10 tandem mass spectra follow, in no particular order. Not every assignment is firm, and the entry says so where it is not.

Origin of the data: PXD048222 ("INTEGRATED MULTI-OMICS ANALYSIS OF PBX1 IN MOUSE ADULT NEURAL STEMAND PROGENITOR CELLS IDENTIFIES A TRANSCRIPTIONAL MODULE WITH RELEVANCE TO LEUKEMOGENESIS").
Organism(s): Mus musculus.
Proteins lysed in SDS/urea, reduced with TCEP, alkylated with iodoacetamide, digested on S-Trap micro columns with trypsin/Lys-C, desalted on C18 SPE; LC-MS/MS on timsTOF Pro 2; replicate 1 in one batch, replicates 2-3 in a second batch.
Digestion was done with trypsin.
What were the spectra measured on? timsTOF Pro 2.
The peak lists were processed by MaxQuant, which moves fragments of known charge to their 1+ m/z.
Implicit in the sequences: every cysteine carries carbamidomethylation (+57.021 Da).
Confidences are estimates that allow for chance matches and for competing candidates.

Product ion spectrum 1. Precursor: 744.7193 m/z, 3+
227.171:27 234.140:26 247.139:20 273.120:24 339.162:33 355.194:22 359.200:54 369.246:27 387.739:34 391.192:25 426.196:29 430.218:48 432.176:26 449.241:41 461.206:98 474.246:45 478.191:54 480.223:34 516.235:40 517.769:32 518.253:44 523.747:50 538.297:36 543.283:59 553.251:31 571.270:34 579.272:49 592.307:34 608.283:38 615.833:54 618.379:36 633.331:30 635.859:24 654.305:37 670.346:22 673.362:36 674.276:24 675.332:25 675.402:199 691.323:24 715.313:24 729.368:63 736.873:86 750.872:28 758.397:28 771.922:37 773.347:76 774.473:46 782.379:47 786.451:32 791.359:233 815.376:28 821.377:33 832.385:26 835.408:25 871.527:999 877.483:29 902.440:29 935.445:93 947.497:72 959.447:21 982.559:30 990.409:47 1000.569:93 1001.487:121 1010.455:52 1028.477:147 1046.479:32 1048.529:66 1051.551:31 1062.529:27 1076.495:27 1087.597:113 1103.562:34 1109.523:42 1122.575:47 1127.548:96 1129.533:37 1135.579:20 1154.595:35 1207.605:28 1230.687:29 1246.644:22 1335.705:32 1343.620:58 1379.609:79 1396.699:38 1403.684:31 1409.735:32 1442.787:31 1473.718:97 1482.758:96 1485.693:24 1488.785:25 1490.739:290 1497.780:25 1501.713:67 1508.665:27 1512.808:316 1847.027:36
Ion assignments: 618.379 = y_6, 675.402 = y_7, 774.473 = y_8, 387.739 = y_8++, 871.527 = y_9, 1000.569 = y_10, 1087.597 = y_11, 771.922 = y_16++, 461.206 = b_4, 791.359 = b_7, 959.447 = b_9, 1046.479 = b_10, 982.559 = y_10-H2O, 773.347 = b_7-H2O, 1028.477 = b_10-H2O, 1127.548 = b_11-H2O, 1343.620 = b_13-H2O, 355.194 = internal PASV, 571.270 = internal PASVSE
Suggested sequence: DVVM[+15.9949]TQTPASVSEPVGGTVTIK
Probability correct: 99%
Other contenders: nothing close
Intensity explained: 39% | Order not fixed by the main ion series: D1-M4, T5-Q6, P8-A9, G17-K22

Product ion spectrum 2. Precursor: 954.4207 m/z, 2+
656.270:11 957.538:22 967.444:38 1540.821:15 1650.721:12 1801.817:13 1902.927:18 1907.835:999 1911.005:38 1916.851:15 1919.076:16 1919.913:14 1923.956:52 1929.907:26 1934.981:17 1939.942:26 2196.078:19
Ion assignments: 656.270 = y_5, 1907.835 = p
Suggested sequence: VCEVCSAYLGLHDNDR
Probability correct: 60%
Other contenders: none of these [40%]

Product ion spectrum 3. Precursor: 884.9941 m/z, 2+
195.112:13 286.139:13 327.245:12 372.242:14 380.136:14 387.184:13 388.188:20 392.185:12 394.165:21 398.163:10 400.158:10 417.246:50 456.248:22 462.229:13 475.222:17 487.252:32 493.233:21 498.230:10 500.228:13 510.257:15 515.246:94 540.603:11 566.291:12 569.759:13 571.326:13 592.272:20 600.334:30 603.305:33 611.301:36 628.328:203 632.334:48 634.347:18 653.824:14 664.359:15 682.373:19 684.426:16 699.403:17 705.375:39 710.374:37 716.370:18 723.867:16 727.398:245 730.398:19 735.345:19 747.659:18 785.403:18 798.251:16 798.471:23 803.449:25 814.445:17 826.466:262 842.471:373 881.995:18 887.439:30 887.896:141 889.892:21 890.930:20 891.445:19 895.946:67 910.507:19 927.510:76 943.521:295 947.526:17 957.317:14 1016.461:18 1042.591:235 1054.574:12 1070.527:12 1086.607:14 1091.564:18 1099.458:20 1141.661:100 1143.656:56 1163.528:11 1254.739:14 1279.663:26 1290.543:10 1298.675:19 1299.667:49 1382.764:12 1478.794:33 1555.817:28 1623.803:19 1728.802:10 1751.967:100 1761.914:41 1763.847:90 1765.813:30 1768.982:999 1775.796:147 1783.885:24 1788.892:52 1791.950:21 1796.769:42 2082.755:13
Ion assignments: 417.246 = y_4, 632.334 = y_6, 842.471 = y_8, 943.521 = y_9, 1042.591 = y_10, 1141.661 = y_11, 571.326 = y_11++, 1254.739 = y_12, 387.184 = b_4, 515.246 = b_5, 628.328 = b_6, 727.398 = b_7, 826.466 = b_8, 927.510 = b_9, 611.301 = b_6-NH3, 710.374 = b_7-NH3, 487.252 = a_5, 600.334 = a_6, 699.403 = a_7, 798.471 = a_8, 1768.982 = p, 286.139 = internal GID
Suggested sequence: TGIDQLVVTPISQAQAK
Probability correct: 99%
Other contenders: nothing close
Intensity explained: 63% | Species: Mus musculus | Order not fixed by the main ion series: T1-D4, P10-I11, S12-Q13, A14-K17

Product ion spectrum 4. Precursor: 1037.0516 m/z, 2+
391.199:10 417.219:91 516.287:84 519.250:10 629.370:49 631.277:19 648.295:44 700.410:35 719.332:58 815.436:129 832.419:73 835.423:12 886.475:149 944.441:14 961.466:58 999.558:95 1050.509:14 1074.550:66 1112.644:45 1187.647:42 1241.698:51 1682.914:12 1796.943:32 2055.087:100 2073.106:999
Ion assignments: 886.475 = y_8, 999.558 = y_9, 1112.644 = y_10, 1187.647 = b_11, 700.410 = b_13++, 944.441 = b_9-NH3, 1682.914 = b_16-H2O
Suggested sequence: KAQTAQDFAIIVLEDGTPR
Probability correct: 60%
Other contenders: none of these [40%]

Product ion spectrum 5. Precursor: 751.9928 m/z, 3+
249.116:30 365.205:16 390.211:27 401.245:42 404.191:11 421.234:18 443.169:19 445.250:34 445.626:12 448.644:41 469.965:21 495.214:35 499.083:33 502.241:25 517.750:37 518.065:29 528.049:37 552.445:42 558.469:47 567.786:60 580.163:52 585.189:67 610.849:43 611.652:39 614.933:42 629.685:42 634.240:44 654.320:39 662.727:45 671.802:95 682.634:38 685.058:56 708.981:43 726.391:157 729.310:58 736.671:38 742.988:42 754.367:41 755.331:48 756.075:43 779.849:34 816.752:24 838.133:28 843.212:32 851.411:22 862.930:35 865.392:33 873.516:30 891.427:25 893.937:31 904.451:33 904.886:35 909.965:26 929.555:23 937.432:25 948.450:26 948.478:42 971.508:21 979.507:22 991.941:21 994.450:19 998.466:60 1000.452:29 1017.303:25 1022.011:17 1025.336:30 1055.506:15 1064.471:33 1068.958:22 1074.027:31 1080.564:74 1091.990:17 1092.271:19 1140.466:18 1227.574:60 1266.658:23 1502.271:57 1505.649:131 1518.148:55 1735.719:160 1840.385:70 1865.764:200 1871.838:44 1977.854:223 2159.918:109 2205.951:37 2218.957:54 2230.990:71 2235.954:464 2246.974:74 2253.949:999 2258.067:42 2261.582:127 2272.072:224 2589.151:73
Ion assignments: 726.391 = y_5, 1227.574 = y_9, 671.802 = y_10++, 729.310 = y_11++, 1735.719 = y_13, 1977.854 = y_15, 2253.949 = p
Suggested sequence: EFLEDYDDDRDDPKYYR
Probability correct: 90%
Other contenders: nothing close
Intensity explained: 29% | Species: Mus musculus | Order not fixed by the main ion series: E1-F2, L3-E4, D5-Y6, D9-D12, P13-R17

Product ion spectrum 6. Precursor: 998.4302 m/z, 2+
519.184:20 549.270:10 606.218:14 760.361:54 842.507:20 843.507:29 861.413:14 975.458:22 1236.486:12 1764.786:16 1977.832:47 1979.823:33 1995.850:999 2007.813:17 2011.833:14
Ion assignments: 549.270 = y_4, 760.361 = y_6, 861.413 = y_7, 975.458 = y_8, 1764.786 = y_15, 519.184 = b_5, 606.218 = b_6, 1236.486 = b_11, 1995.850 = p
Suggested sequence: ACTGESWTQNTPNECIK
Probability correct: 90%
Other contenders: nothing close
Intensity explained: 88% | Species: Mus musculus | Order not fixed by the main ion series: A1-C2, T3-E5, W7-Q9, P12-N13, E14-K17

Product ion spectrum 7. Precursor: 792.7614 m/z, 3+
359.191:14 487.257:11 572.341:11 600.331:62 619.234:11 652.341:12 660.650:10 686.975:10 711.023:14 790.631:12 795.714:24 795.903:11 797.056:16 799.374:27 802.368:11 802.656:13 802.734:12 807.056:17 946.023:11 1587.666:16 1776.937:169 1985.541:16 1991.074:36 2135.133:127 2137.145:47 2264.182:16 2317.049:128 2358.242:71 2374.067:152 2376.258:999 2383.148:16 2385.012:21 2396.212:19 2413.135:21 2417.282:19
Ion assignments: 1776.937 = y_15, 1991.074 = y_17, 2135.133 = y_19, 487.257 = b_5, 600.331 = b_6, 572.341 = a_6, 2376.258 = p
Suggested sequence: IQGSTIPINQARPNYNLTFTK
Probability correct: 60%
Other contenders: none of these [40%]

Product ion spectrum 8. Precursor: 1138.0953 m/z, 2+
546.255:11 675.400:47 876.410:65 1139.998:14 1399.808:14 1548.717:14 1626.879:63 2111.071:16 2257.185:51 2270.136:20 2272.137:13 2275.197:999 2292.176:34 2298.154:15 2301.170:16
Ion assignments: 675.400 = y_7, 2111.071 = b_22-H2O, 2275.197 = p
Suggested sequence: [+42.0106]-ADIVMTQTPSSVSAAVGGTVTIK
Probability correct: 60%
Other contenders: none of these [40%]

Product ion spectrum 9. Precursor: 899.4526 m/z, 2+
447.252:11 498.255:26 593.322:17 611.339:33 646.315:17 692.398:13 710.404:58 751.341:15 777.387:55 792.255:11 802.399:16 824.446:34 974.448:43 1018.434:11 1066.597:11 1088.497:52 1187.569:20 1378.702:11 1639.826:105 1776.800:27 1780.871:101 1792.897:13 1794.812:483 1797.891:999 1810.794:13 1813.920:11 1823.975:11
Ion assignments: 646.315 = y_5, 802.399 = y_7, 974.448 = y_9, 1088.497 = y_10, 1187.569 = y_11, 1639.826 = y_15, 498.255 = b_5, 611.339 = b_6, 710.404 = b_7, 824.446 = b_8, 593.322 = b_6-H2O, 692.398 = b_7-H2O, 1797.891 = p
Suggested sequence: GTPLELVNGDGVDNEIR
Probability correct: 90%
Other contenders: nothing close
Intensity explained: 65% | Species: Mus musculus | Order not fixed by the main ion series: G1-T2, P3-E5, G9-D10, G11-V12, D13-R17

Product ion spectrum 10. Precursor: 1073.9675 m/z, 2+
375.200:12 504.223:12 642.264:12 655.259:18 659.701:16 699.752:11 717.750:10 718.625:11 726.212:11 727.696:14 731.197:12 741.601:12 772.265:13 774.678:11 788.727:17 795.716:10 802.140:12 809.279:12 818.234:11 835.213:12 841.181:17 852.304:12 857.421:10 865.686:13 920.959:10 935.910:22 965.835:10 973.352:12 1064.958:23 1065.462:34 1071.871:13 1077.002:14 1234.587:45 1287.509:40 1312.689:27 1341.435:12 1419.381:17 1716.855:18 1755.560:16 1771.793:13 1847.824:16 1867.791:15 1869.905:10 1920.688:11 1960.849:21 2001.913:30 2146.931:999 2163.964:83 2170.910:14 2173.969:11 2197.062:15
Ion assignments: 375.200 = y_3, 1960.849 = y_17, 1064.958 = p-H2O++, 1065.462 = p-NH3++, 2146.931 = p
Suggested sequence: SVASNQSEM[+15.9949]EYSSLQDMPK
Probability correct: 55%
Other contenders: SVASNQSEMEYSSLQDM[+15.9949]PK [5%]; none of these [40%]
Same sequence; the site is what is uncertain.